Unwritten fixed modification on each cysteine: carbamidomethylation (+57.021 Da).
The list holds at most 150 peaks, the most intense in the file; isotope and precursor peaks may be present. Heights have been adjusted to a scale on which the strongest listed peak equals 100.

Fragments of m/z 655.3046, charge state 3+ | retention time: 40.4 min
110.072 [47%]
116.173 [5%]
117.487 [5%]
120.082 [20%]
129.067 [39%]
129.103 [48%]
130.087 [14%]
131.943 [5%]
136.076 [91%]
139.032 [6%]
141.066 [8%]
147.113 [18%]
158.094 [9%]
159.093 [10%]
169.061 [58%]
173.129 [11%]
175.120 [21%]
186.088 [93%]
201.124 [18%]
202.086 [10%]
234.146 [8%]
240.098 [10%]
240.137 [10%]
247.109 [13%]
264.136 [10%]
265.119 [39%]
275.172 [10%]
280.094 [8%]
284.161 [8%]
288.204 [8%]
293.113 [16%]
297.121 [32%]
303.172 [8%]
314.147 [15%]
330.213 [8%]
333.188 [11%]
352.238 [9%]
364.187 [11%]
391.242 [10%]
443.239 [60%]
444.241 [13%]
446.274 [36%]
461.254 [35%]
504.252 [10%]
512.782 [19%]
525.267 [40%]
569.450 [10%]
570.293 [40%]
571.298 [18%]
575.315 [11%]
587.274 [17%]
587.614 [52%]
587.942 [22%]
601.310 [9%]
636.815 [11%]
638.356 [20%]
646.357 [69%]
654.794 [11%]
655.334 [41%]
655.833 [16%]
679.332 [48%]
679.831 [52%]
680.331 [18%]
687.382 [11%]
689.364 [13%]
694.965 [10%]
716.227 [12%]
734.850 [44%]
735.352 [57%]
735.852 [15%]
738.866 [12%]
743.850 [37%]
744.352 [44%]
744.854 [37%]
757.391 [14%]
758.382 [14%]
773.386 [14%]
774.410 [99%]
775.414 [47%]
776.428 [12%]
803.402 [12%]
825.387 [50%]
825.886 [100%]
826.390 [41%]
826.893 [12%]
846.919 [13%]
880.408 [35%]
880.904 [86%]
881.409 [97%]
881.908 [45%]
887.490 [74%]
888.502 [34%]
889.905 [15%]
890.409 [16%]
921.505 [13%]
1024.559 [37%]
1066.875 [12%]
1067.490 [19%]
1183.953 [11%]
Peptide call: GQQYESMDHIQAELSAR as its M+1 isotope, probability 85%
Formula: C81H127N25O30S
Monoisotopic mass: 1961.8901 Da
Cleavages seen: 13 of 16
Labelled peaks: 110.072 is Imm-H, 136.076 is Imm-Y, 158.094 is a2+, 169.061 is b2-NH3+, 173.129 is internal-LS-CO, 175.120 is y1+, 186.088 is b2+, 201.124 is internal-LS, 265.119 is internal-YE-CO, 293.113 is internal-YE, 297.121 is b3-NH3+, 314.147 is b3+, 333.188 is y3+, 446.274 is y4+, 512.782 is y9++, 570.293 is y10++, 575.315 is y5+, 646.357 is y6+, 679.332 is y12++, 679.831 is y12++ M+1, 680.331 is y12++ M+2, 734.850 is y13-H2O++, 735.352 is y13-H2O++ M+1, 735.852 is y13-H2O++ M+2, 743.850 is y13++, 744.352 is y13++ M+1, 744.854 is y13++ M+2, 757.391 is y7-NH3+, 774.410 is y7+, 775.414 is y7+ M+1, 825.387 is y14++, 825.886 is y14++ M+1, 826.390 is y14++ M+2, 826.893 is y14++ M+3, 880.408 is y15-H2O++, 880.904 is y15-NH3++, 881.409 is y15-NH3++ M+1, 881.908 is y15-NH3++ M+2, 887.490 is y8+, 1024.559 is y9+

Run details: In terms of species, the sample is from Homo sapiens. Cleavage enzyme: trypsin. Ion dissociation was performed by HCD.